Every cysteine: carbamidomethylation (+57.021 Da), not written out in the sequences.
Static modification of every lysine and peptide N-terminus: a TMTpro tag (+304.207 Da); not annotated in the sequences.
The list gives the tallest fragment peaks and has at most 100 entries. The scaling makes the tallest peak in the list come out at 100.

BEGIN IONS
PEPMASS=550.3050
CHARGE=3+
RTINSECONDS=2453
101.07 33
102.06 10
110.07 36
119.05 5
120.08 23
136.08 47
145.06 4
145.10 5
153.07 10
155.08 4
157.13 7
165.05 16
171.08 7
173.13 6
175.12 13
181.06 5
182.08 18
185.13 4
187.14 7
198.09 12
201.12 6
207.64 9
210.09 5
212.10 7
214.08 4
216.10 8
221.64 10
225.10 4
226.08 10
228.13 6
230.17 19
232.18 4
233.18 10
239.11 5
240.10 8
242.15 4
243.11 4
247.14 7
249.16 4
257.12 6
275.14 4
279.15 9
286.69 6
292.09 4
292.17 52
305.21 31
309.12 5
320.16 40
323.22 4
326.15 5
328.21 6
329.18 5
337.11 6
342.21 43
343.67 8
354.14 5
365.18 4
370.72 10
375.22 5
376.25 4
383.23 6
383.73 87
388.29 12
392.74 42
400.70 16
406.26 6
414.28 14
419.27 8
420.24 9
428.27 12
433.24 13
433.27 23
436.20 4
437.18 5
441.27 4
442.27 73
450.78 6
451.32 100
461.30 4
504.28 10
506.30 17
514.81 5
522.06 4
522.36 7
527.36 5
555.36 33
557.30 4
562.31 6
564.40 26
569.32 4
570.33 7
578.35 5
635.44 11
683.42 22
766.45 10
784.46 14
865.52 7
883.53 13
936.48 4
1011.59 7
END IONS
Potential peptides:
1. HLQTVQQNTIY	secure, 99%
Calculated monoisotopic mass: 1647.8905 Da | Error: +1.6 ppm | Backbone bonds with an ion: 8 of 10 | Measured neutral mass: 1647.893 Da | Termini: one end was not made by the enzyme | Stretches of unproven order: N8-I10
Interpreted peaks: 101.07 [Imm-Q], 110.07 [Imm-H], 136.08 [Imm-Y], 182.08 [y1], 221.64 [b1^2], 305.21 [tag ion], 329.18 [QTV internal], 342.21 [b3^2], 383.73 [b4-18^2], 392.74 [b4^2], 414.28 [a1], 433.27 [b5-18^2], 442.27 [b1], 506.30 [b6^2], 527.36 [a2], 555.36 [b2], 570.33 [b7^2], 683.42 [b3], 766.45 [b4-18], 784.46 [b4], 865.52 [b5-18], 883.53 [b5], 1011.59 [b6]

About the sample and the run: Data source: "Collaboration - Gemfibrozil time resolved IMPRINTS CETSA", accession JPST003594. Material from Homo sapiens was analysed. Conditions of this sample: strain: PC3; fraction: 8. Proteolysis: trypsin. Acquisition details: instrument Q Exactive, fragmentation HCD.